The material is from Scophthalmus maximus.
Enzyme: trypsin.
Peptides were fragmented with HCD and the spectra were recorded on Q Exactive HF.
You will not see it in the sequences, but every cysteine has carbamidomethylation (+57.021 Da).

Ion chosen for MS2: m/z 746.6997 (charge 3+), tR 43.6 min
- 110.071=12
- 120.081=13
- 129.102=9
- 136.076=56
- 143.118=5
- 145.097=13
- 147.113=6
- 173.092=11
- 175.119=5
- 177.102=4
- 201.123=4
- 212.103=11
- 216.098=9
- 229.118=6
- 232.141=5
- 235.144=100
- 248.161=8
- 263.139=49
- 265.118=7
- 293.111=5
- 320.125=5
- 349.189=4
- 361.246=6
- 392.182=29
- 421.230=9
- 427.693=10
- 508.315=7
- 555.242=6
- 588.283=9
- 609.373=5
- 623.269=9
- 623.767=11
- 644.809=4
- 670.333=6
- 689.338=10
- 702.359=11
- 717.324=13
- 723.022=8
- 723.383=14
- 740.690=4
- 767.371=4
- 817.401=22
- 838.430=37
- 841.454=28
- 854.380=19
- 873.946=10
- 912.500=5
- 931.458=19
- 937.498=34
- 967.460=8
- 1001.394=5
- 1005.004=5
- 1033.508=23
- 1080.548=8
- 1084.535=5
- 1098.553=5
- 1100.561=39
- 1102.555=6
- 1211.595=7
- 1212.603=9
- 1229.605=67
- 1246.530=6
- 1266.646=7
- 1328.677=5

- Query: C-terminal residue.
  It is arginine (R).

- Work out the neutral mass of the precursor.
  Result 2237.077 Da; calc: (m/z − 1.00728) × 3.

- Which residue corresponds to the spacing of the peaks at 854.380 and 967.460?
  A gap of 113.080 fits leucine or isoleucine (L/I), residue mass 113.084.

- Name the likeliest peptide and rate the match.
  ATGFDITEHSVLIHEYYSR
Probability: 0.99

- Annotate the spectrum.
  110.071 H immonium; 120.081 F immonium; 136.076 Y immonium; 145.097 a(2); 173.092 b(2); 175.119 y(1); 212.103 b(3)-H2O; 320.125 internal-GFD; 427.693 y(6)²⁺; 588.283 y(4); 670.333 y(16)³⁺; 689.338 y(17)³⁺; 702.359 y(11)²⁺; 717.324 y(5); 723.022 y(18)³⁺; 740.690 parent-H2O³⁺; 817.401 y(13)²⁺; 854.380 y(6); 873.946 y(14)²⁺; 931.458 y(15)²⁺; 967.460 y(7); 1005.004 y(16)²⁺; 1033.508 y(17)²⁺; 1080.548 y(8); 1266.646 y(10)